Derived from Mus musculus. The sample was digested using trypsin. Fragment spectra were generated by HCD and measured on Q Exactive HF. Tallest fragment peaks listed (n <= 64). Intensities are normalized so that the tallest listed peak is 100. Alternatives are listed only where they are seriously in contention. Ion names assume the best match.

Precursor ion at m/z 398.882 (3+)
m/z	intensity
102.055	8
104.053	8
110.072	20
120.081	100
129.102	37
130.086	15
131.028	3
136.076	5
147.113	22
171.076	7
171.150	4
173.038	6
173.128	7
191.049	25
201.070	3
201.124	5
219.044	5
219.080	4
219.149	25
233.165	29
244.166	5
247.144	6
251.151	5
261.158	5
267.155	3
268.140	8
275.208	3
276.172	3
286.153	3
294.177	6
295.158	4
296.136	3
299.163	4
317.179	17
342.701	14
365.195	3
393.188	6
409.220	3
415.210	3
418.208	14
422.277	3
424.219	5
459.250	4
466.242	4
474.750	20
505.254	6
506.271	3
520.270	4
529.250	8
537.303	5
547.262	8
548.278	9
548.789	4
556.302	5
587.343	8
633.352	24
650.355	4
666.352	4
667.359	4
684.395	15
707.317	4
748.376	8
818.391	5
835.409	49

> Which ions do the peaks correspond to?
120.081 → imm. F
835.409 → y7
129.102 → y1-H2O
233.165 → int. FI-CO
219.149 → a2
633.352 → y5
147.113 → y1
474.750 → y8 2+
317.179 → y5 2+
130.086 → y1-NH3
418.208 → y7 2+
748.376 → y6
173.128 → int. IS-CO
247.144 → b2
201.124 → int. IS
261.158 → int. FI
818.391 → y7-NH3
466.242 → y8-NH3 2+
520.270 → y4

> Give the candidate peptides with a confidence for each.
VFISDIRNCK [0.99]

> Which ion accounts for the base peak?
mz=120.081; ion=imm. F; description=the immonium ion of phenylalanine